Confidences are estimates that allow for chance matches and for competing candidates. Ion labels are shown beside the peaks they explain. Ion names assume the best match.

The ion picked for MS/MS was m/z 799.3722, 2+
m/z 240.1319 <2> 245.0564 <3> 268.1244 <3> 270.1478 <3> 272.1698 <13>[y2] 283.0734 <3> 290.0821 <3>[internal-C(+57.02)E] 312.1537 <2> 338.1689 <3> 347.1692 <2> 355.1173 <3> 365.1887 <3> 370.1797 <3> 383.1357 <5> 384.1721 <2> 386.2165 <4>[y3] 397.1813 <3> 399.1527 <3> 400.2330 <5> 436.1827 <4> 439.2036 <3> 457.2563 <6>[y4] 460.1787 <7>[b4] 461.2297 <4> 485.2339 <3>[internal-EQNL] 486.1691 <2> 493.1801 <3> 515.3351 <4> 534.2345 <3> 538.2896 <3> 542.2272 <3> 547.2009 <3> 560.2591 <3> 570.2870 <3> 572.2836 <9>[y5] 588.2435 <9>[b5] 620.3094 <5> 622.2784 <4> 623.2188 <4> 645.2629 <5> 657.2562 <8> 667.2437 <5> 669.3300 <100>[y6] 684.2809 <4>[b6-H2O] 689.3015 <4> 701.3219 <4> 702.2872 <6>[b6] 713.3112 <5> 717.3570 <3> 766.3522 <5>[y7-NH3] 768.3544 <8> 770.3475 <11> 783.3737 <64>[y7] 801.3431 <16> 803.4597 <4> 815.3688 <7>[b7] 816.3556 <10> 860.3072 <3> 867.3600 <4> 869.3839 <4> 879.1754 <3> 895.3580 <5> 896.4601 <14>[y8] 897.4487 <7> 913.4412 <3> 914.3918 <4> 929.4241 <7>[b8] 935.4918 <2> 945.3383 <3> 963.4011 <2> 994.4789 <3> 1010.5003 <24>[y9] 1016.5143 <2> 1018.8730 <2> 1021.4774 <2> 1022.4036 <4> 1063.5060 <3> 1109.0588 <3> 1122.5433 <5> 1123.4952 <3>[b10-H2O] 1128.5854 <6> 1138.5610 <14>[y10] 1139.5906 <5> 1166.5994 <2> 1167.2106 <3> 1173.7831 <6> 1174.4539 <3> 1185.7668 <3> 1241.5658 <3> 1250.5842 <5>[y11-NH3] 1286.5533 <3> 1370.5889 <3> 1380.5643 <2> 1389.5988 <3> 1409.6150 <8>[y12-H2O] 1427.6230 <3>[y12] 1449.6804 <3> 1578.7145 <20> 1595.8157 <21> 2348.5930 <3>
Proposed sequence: GLC(+57.02)EQNLNPDANPR (very strong)
Monoisotopic mass: 1596.7315 Da
Intensity explained: 49%
Backbone bonds with an ion: 10 of 13
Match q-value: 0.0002
Protein match: Disks large-associated protein 4 (DLGAP4, Q9Y2H0)
Precursor neutral mass: 1596.730 Da
Residues whose order the peaks leave open: G1-L2, C3-E4, P13-R14

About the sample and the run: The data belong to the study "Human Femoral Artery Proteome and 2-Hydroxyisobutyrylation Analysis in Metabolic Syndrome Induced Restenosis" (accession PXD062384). Origin (species): Homo sapiens. The sample was digested using trypsin. The instrument in this experiment was timsTOF Pro. Note that fragments of known charge are reported as if singly charged.